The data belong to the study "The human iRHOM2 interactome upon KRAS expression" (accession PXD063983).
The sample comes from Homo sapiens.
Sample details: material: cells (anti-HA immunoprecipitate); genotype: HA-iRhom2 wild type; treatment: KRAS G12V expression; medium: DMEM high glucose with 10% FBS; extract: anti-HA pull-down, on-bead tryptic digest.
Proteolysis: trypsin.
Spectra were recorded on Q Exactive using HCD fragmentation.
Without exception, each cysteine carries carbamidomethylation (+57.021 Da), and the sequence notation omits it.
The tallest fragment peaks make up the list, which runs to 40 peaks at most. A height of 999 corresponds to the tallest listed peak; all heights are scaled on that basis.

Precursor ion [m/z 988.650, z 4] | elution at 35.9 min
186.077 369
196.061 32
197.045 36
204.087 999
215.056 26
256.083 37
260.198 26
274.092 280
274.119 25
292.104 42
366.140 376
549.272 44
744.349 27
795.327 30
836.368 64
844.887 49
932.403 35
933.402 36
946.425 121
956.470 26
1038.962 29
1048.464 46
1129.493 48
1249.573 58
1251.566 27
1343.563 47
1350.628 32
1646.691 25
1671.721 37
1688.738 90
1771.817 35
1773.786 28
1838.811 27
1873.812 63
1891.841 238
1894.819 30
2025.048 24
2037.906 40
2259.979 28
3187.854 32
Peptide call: SN[+2262.8143]HTGFLHMDCEIK [probable]
Calculated monoisotopic mass: 3950.5590 Da; Intensity explained: 76%; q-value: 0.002; Protein: Inactive rhomboid protein 2 (RHBDF2, Q6PJF5); Precursor neutral mass: 3950.571 Da; Order taken from the database: S1-N2, G5-L7, H8-D10, C11-E12, I13-K14
Fragment assignments:
186.077 369 oxonium HexNAc-H2O
196.061 32 unassigned
197.045 36 unassigned
204.087 999 oxonium HexNAc
215.056 26 unassigned
256.083 37 unassigned
260.198 26 y2
274.092 280 oxonium NeuAc-H2O
274.119 25 unassigned
292.104 42 oxonium NeuAc
366.140 376 oxonium HexHexNAc
549.272 44 y4
744.349 27 y12²⁺
795.327 30 unassigned
836.368 64 unassigned
844.887 49 Y0²⁺
932.403 35 y7
933.402 36 y7 isotope
946.425 121 Y1²⁺
956.470 26 unassigned
1038.962 29 unassigned
1048.464 46 unassigned
1129.493 48 unassigned
1249.573 58 y10
1251.566 27 unassigned
1343.563 47 unassigned
1350.628 32 y11
1646.691 25 unassigned
1671.721 37 unassigned
1688.738 90 unassigned
1771.817 35 unassigned
1773.786 28 unassigned
1838.811 27 unassigned
1873.812 63 unassigned
1891.841 238 Y1
1894.819 30 unassigned
2025.048 24 unassigned
2037.906 40 Y1+Fuc
2259.979 28 unassigned
3187.854 32 unassigned